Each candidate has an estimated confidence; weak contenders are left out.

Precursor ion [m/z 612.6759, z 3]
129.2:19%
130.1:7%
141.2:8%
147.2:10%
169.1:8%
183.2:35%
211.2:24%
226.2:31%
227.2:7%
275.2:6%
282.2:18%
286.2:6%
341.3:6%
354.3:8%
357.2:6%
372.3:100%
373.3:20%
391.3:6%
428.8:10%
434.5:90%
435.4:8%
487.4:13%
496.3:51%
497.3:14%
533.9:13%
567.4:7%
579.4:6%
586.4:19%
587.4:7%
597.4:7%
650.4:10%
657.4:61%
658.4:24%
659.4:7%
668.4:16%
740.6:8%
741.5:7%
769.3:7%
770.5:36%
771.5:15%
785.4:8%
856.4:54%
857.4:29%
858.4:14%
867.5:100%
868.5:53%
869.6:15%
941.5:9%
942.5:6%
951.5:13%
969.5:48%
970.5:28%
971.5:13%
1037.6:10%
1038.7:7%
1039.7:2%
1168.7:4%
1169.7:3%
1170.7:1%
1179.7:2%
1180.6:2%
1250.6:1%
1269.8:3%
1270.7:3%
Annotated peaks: y1+ +K 147.2, y2+ +K 275.2, y3+ +P 372.3, y4+ +D 487.4, y5+ +V 586.4, y6+ +A 657.4, y7+ +L 770.5, y8+ +P 867.5, y8++ 434.5, y10+ +GL 1037.6, y11+ +M 1168.7, y12+ +T 1269.8, y14++ +PL 740.6, y15++ +G 769.3, b2+ +AP 169.1, b4+ +MG 357.2, b6+ +PL 567.4, b7+ +T 668.4, b9+ +MG 856.4, b9++ 428.8, b10+ +L 969.5, b11++ +P 533.9, b12+ +L 1179.7, b13+ +A 1250.6, y1-H2O+ 129.2, y3-H2O+ 354.3, b3-H2O+ 282.2, b7-H2O+ 650.4, b10-H2O+ 951.5, a2+ 141.2, y3+ isotope 373.3, y5+ isotope 587.4, y6+ isotope 658.4, y7+ isotope 771.5, b9+ isotope 857.4, y8+ isotope 868.5, b10+ isotope 970.5, y10+ isotope 1038.7, y11+ isotope 1169.7, b12+ isotope 1180.6
Sequence: APMGPLTMGLPLAVDPKK (0.99)
Modified residues: none | Formula: C83H142N20O22S2 | Intensity explained: 75% | Bonds covered: 15 of 17 | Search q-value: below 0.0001 | From protein: Nuclear receptor corepressor 2 (Ncor2, Q9WU42) | Order not shown by the fragments: A1-P2, P5-L6

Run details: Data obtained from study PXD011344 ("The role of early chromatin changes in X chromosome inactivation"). The origin of the sample is Mus musculus. Sample details: strain: TX1072 female embryonic stem cell line or derived clone; material: embryonic stem cell nuclear extract; extract: anti-FLAG immunoprecipitation, on-bead digest. The proteins were cleaved with trypsin. Instrument: Orbitrap Fusion; fragmentation: HCD. The fragment scans are low resolution (about ±0.5 m/z).